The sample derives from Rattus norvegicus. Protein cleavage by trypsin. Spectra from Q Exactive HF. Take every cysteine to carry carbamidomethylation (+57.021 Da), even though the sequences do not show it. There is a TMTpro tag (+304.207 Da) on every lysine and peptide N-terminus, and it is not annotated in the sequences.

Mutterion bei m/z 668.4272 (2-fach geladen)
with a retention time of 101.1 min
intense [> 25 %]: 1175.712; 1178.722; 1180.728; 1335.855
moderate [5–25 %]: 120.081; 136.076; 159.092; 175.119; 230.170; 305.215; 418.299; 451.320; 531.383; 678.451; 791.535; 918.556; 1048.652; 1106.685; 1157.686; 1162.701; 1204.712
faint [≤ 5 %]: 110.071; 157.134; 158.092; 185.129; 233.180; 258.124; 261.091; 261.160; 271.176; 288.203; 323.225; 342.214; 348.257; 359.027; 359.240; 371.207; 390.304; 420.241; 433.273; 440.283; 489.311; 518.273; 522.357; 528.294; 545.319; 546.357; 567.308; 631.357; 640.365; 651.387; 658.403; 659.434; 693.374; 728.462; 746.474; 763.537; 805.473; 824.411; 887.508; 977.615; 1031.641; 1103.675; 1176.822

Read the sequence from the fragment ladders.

A precursor at m/z 668.4272 with charge 2+ means a neutral mass of 1334.840 Da.

Reading the y ions from the C-terminus, with water plus a proton (19.018) as the start:
y1 175.119: +156.101 = R
y2 288.203: +113.084 = L/I
y3 359.240: +71.037 = A
y4 545.319: +186.079 = W
y5 658.403: +113.084 = L/I
y6 805.473: +147.070 = F
y7 918.556: +113.083 = L/I
From the final y ion to the whole peptide (MH+): 417.29 = L/I with the terminal +304.21

We read the b series from the N-terminus, starting from a proton (1.007):
b1 418.299: +417.292 = L/I with the terminal +304.21
b2 531.383: +113.084 = L/I
b3 678.451: +147.068 = F
b4 791.535: +113.084 = L/I
b5 977.615: +186.080 = W
b6 1048.652: +71.037 = A
Beyond the last b ion, up to the whole peptide (MH+, less water): 269.18 = perhaps L/I + R (order unknown)

Answer: the peptide is ILFIWAIR, with calculated mass 1334.840 Da. Note that the steps do not separate L from I.

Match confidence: high
Fragment matches: 120.081 immonium F, 158.092 y1-NH3, 159.092 immonium W, 175.119 y1, 271.176 y2-NH3, 288.203 y2, 305.215 whole tag, 342.214 y3-NH3, 359.240 y3, 371.207 internal IWA, 390.304 a1, 418.299 b1, 518.273 internal FIWA, 528.294 y4-NH3, 531.383 b2, 545.319 y4, 658.403 y5, 678.451 b3, 763.537 a4, 791.535 b4, 805.473 y6, 918.556 y7, 977.615 b5, 1048.652 b6, 1335.855 precursor